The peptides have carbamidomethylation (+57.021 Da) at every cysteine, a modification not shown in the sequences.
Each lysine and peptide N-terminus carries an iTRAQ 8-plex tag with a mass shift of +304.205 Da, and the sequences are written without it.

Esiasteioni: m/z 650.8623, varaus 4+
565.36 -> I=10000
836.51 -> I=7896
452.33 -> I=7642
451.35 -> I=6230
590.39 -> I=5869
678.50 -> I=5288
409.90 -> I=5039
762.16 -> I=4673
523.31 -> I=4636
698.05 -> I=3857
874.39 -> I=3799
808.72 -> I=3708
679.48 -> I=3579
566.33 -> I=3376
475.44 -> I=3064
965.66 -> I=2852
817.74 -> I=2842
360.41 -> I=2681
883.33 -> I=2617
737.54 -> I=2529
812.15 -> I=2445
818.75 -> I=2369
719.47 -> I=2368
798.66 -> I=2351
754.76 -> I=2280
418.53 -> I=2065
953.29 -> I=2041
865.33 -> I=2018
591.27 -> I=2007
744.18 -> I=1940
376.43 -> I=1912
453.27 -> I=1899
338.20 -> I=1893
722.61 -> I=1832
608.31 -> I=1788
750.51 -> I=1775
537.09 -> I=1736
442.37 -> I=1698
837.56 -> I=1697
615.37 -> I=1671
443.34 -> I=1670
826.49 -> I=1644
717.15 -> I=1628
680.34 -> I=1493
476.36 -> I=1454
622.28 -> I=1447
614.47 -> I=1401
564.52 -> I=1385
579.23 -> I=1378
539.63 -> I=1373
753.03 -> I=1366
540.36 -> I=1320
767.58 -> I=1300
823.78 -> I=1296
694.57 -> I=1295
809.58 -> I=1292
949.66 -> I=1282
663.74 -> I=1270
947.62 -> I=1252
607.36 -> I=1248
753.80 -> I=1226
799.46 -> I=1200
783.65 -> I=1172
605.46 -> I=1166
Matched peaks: y2 (338.20) | y3 (452.33) | y4 (565.36) | y5 (678.50) | y8 (965.66) | y14++ (826.49) | y15++ (883.33) | b1 (376.43) | b2 (523.31) | b4 (737.54) | b5 (836.51) | b6 (949.66) | y8-H2O (947.62) | b11-H2O++ or y13-H2O++ (753.03) | y13++ or b11++ (762.16) | y3 13C (453.27) | y4 13C (566.33) | b5 13C (837.56)
Best candidate: AFITVLEM(ox)TPVLGTEIINYR (99%)
Mods: oxidation on M8
Molecular formula: C112[13C]7H194N27[15N]O34S
Monoisotopic mass: 2599.4238 Da
Bond coverage: 10 of 19
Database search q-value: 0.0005
Protein: Gephyrin (Gphn, Q03555)
Residues: 361-380
Observed mass: 2599.420 Da
Stretches of unproven order: I3-T4, E7-L12, G13-E15, Y19-R20

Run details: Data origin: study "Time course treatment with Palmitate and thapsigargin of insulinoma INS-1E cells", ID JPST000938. The sample was obtained from Rattus rattus. Recorded for this sample: material: INS-1E insulinoma cells; strain: INS-1E. Proteins were subjected to digestion with trypsin. The mass spectrometer used was LTQ Orbitrap Velos, with CID as the fragmentation method. Fragment m/z values are accurate only to about 0.5.